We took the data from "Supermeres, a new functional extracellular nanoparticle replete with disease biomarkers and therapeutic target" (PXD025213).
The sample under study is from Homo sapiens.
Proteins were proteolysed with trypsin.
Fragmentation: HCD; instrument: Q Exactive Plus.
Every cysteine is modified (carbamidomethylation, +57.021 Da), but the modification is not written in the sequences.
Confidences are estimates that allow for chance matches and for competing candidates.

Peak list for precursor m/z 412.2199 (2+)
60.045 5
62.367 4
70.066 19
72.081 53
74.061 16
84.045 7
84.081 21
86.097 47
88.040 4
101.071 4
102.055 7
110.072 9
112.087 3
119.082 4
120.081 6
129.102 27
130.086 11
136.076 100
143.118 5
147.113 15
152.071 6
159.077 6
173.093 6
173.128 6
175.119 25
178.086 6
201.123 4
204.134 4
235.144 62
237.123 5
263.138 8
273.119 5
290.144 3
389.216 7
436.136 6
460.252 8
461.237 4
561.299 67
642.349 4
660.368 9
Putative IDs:
1. YVTAVDR (0.99)
Error: +2.0 ppm
Matched intensity: 63%
Cleavages seen: 6 of 6
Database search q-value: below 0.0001
Source protein: Protocadherin Fat 1 (FAT1, Q14517)
Protein positions: 2102-2108
Species: Homo sapiens
Precursor neutral mass: 822.425 Da
Stretches of unproven order: none
Fragment ions:
imm(V)	72.081
imm(T)	74.061
imm(D)	88.040
imm(R-NH3)	112.087
imm(Y)	136.076
internal-TA	173.093
internal-VT-CO	173.128
y1	175.119
internal-VT	201.123
a2	235.144
b2	263.138
y2-NH3	273.119
y2	290.144
y3	389.216
y4	460.252
y5	561.299
y6-H2O	642.349
y6	660.368